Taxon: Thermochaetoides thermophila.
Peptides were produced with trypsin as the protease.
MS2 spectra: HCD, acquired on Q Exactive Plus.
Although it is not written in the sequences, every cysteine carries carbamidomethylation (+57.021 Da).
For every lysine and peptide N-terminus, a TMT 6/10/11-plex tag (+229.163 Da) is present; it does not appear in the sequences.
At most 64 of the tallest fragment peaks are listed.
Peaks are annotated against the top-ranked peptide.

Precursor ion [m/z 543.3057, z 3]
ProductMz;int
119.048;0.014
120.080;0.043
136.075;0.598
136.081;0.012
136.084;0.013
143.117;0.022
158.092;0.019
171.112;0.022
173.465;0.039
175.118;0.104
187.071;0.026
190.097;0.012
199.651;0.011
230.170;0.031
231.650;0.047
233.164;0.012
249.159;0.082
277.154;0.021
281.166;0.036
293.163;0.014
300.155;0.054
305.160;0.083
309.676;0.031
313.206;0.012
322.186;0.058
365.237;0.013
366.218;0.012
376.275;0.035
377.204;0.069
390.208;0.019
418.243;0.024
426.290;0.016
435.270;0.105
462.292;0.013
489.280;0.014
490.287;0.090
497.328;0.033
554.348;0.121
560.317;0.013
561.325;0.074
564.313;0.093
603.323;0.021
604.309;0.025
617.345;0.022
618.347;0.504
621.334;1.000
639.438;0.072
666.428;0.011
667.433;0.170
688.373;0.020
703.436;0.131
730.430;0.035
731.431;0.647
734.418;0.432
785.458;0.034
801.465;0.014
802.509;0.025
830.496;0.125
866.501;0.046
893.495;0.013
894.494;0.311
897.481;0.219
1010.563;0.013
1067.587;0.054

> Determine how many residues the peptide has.
12 amino acid residues.

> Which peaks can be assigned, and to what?
y1: 175.118
y2: 322.186
y3: 435.270
y4: 564.313
y5: 621.334
y6: 734.418
y7: 897.481
y8: 1010.563
y9: 1067.587
b1: 377.204
b2: 490.287
b3: 561.325
b4: 618.347
b5: 731.431
b6: 894.494
y1-NH3: 158.092
y2-NH3: 305.160
y3-NH3: 418.243
y5-H2O: 603.323
y5-NH3: 604.309
b2-CH4SO: 426.290
b3-CH4SO: 497.328
b4-CH4SO: 554.348
b5-CH4SO: 667.433
b6-CH4SO: 830.496
a2: 462.292
a5: 703.436
a6: 866.501
GL-CO internal: 143.117
GL internal: 171.112
GE internal: 187.071
LY-CO internal: 249.159
LY internal: 277.154
LGE internal: 300.155
immonium F: 120.080
immonium Y: 136.075
intact tag: 230.170

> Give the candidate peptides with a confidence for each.
M[Oxidation]IAGLYLGEIFR 99%

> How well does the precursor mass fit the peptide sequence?
Since the calculated m/z is 543.3075, the error works out to -3.3 ppm.

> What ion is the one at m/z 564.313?
m/z 564.313, ion y4, the last 4 residues (EIFR), charge 1+.

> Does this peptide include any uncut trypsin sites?
Count: 0.

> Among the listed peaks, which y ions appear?
y1, y2, y3, y4, y5, y6, y7, y8 and y9.